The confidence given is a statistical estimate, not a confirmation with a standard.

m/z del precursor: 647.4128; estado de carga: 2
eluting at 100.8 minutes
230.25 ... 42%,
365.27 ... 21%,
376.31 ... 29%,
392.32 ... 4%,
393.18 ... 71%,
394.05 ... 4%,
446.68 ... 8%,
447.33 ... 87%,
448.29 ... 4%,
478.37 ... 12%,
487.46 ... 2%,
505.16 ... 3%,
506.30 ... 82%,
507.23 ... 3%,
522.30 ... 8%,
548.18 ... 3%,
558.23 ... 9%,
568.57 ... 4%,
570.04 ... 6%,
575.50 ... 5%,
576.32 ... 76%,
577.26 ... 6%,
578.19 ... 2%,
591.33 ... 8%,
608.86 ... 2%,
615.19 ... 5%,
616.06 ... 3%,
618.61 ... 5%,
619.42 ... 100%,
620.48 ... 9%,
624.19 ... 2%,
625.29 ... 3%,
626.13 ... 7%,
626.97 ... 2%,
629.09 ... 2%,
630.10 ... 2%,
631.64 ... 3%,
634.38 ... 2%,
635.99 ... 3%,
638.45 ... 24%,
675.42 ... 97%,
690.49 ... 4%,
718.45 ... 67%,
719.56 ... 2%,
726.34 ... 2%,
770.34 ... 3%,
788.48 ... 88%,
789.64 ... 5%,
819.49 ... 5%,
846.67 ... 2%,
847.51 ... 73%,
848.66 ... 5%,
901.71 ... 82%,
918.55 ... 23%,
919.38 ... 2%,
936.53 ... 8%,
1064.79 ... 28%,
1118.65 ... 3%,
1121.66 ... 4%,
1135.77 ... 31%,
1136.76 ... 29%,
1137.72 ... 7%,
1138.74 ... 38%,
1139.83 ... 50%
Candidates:
#1 (+229.16)-YLLVEAK(+229.16) (high)
Chemical formula: C56[13C]8H106N10[15N]2O15
Theoretical neutral mass: 1292.8110 Da
Precursor mass error: +0.1 ppm
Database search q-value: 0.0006
Protein: RNA helicase (PAPYR_702, A0ABQ8UW72)
Location: 553-559
Taxon: Paratrimastix pyriformis
Neutral mass: 1292.811 Da
Order not shown by the fragments: none
Fragment annotation: 365.27 = a1, 376.31 = y1, 393.18 = b1, 394.05 = b1 isotope, 447.33 = y2, 448.29 = y2 isotope, 478.37 = a2, 506.30 = b2, 507.23 = b2 isotope, 576.32 = y3, 577.26 = y3 isotope, 591.33 = a3, 619.42 = b3, 620.48 = b3 isotope, 638.45 = precursor-H2O^2+, 675.42 = y4, 690.49 = a4, 718.45 = b4, 719.56 = b4 isotope, 788.48 = y5, 789.64 = y5 isotope, 819.49 = a5, 847.51 = b5, 848.66 = b5 isotope, 901.71 = y6, 918.55 = b6, 919.38 = b6 isotope

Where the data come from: Species: Paratrimastix pyriformis. The sample: material: cells; tmt channels: differential centrifugation subcellular fractions (LOPIT). Cleavage enzyme: trypsin. The instrument was Orbitrap Fusion, and the fragmentation method was CID. The fragment scans are low resolution (about ±0.5 m/z).